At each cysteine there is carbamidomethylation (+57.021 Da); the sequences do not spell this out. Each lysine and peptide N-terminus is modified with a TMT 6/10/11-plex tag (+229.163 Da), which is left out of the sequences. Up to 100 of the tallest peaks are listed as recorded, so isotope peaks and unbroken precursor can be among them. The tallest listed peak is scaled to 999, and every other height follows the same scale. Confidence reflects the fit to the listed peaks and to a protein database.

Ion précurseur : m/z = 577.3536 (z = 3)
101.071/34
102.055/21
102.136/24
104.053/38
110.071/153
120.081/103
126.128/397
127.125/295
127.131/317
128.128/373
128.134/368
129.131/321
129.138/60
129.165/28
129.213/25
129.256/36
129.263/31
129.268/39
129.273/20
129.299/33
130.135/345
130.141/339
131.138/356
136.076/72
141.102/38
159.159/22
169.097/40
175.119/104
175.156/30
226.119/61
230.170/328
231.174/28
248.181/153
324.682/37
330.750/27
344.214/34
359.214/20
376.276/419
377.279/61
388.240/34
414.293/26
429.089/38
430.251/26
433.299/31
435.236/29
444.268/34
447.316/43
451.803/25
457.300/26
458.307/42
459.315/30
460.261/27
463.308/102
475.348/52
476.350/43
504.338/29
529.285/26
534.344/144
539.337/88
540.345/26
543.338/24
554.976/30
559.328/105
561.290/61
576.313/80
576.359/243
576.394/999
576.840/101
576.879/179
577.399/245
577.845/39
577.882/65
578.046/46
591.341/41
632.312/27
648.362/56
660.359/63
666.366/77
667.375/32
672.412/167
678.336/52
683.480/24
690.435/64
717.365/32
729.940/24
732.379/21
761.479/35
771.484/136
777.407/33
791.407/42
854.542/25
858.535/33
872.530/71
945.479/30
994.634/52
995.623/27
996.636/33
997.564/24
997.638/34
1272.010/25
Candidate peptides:
  TEVLVTPAGVASK - 0.99
PTMs: only the fixed ones
Molecular formula: C72[13C]8H138N16[15N]2O23
Monoisotopic mass: 1729.0391 Da
Precursor error: -0.1 ppm
Share of listed intensity explained: 52%
Bond coverage: 10 of 12
Organism: Rattus norvegicus
Peak assignments: immonium E at 102.055, reporter at 126.128, reporter at 127.125, reporter at 127.131, reporter at 128.128, reporter at 128.134, reporter at 129.131, reporter at 129.138, reporter at 130.135, reporter at 130.141, reporter at 131.138, int. PAG at 226.119, whole tag at 230.170, whole tag isotope at 231.174, y1 at 376.276, y1 isotope at 377.279, b2 at 460.261, y2 at 463.308, y3 at 534.344, b3 at 559.328, b4 at 672.412, y5 at 690.435, y6 at 761.479, b5 at 771.484, y7 at 858.535, b6 at 872.530

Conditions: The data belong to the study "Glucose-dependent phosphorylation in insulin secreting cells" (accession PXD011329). The sample analysed here came from Rattus norvegicus. RIPA lysis, TCEP reduction, iodoacetamide alkylation, methanol/chloroform precipitation, trypsin/LysC digestion, TMT10plex labelling and pooling, TiO2 phosphopeptide enrichment; nano RP-LC MS/MS on an LTQ Orbitrap Elite with C18 PepMap columns. Recorded for this sample: strain: INS-1E; material: cell lysate; medium: Krebs-Ringer bicarbonate HEPES buffer; multiplexed conditions: high glucose 16.7 mM and low glucose 2.5 mM at 5, 30 and 60 min. Proteolysis was carried out with trypsin. Run on LTQ Orbitrap Elite.